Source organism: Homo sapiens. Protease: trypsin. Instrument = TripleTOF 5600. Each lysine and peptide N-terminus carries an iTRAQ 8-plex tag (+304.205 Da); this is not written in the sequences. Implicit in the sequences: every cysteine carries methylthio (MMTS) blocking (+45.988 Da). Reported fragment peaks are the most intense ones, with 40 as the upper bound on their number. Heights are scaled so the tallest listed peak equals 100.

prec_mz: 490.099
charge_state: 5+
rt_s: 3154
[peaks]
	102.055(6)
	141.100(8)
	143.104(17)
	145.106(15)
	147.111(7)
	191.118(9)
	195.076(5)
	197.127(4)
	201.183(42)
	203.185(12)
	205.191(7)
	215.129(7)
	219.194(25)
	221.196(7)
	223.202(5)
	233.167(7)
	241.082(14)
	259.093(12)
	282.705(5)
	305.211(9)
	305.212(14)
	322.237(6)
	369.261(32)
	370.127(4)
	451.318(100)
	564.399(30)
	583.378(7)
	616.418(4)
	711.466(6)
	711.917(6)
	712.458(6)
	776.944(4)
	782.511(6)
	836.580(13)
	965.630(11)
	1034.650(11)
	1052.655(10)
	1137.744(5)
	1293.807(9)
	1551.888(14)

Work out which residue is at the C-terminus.
That is lysine (K).

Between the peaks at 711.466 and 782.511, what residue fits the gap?
Measured gap 71.045 versus residue mass 71.037: a match to alanine (A).

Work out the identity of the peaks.
451.318 y_1
564.399 y_2
282.705 y_2^2+
711.466 y_3
782.511 y_4
369.261 b_1^2+
836.580 b_2
965.630 b_3
1052.655 b_4
583.378 b_5^2+
1293.807 b_6
711.917 b_7^2+
1551.888 b_8
1034.650 b_4-18
241.082 internal-EE-18
259.093 internal-EE
102.055 imm. E
305.212 cleaved tag

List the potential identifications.
KVESLQEEIAFLK, 99%